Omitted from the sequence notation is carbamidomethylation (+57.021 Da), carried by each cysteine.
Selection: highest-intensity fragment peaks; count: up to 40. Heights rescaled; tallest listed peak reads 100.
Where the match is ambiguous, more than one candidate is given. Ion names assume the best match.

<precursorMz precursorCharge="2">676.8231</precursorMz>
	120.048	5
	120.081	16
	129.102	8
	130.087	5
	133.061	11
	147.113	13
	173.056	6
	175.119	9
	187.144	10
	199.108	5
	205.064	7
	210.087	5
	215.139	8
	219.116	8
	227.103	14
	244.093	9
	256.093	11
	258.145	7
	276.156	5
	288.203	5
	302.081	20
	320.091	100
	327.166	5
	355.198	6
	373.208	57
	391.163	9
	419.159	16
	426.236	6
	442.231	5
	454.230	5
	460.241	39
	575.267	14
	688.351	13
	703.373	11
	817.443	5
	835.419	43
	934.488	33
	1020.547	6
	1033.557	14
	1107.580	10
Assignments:
ion	m/z
Imm-F	120.081
y1-H2O	129.102
y1-NH3	130.087
y1	147.113
b2	173.056
int(PE-CO)	199.108
int(GM[Oxidation])	205.064
int(PE)	227.103
b3-CH4SO	256.093
y2-H2O	258.145
y2	276.156
b3-H2O	302.081
b3	320.091
y3-H2O	355.198
y3	373.208
a4	391.163
b4	419.159
y4-H2O	442.231
b5-CH4SO	454.230
y4	460.241
y5	575.267
y6	688.351
y7	835.419
y8	934.488
y9	1033.557
ID: DGM[Oxidation]VVFLDSPEK
Probability correct: 0.99
Could also be: nothing close
Molecular formula: C59H93N13O21S
Monoisotopic mass: 1351.6330 Da
Precursor mass error: -1.0 ppm
Matched intensity: 81%
Backbone bonds with an ion: 10 of 11
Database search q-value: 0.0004

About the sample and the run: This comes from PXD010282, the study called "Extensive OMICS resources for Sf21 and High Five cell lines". Species listed for the study: Spodoptera frugiperda and Trichoplusia ni. Proteins were cut into peptides with trypsin. Multiply charged fragments may be listed at their singly charged m/z, since the data were charge-deconvoluted.